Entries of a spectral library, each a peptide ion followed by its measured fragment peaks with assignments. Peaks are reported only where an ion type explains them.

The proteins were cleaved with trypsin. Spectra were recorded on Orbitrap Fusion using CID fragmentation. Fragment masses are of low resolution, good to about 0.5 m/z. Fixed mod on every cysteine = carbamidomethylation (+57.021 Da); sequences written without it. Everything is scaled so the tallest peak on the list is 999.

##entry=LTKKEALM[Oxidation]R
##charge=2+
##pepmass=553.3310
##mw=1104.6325
#m/z	Int.	Annotation
175.30	40	y1
322.17	34	y2
325.33	99	b3-H2O
435.34	50	y3
446.30	397	y7 2+
471.29	40	b4
497.00	199	y8 2+
506.36	137	y4
544.42	999	precursor-H2O 2+
600.39	78	b5
601.31	40	b5 13C
635.34	306	y5
636.30	81	y5 13C
763.37	393	y6
764.45	95	y6 13C
891.56	28	y7
931.70	124	b8
END
ID confidence: firm

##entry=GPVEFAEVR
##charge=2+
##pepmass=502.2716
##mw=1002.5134
#m/z	Int.	Annotation
155.05	80	b2
226.12	121	a3
254.11	219	b3
274.24	230	y2
383.13	309	b4
384.16	86	b4 13C
403.25	388	y3
404.15	103	y3 13C
425.23	80	y7 2+
474.30	628	y4
475.20	253	y4 13C
492.99	301	precursor-H2O 2+
530.28	139	b5
621.41	999	y5
622.29	222	y5 13C
730.30	196	b7
750.42	998	y6
751.41	260	y6 13C
829.42	101	b8
849.47	281	y7
END
ID confidence: firm

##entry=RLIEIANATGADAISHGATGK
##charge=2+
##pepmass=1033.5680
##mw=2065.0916
#m/z	Int.	Annotation
433.08	280	y5
657.26	206	y7
770.53	206	y8
841.42	329	y9
881.68	999	b8 or b18 2+
938.48	157	y10-H2O
960.57	740	b20 2+
1110.48	238	b11
1208.67	204	b12-NH3
1225.67	471	b12
1409.85	497	b14
1410.72	200	b14 13C
1478.72	451	b15-H2O
1554.97	200	y17
1662.88	165	a17
END
ID confidence: firm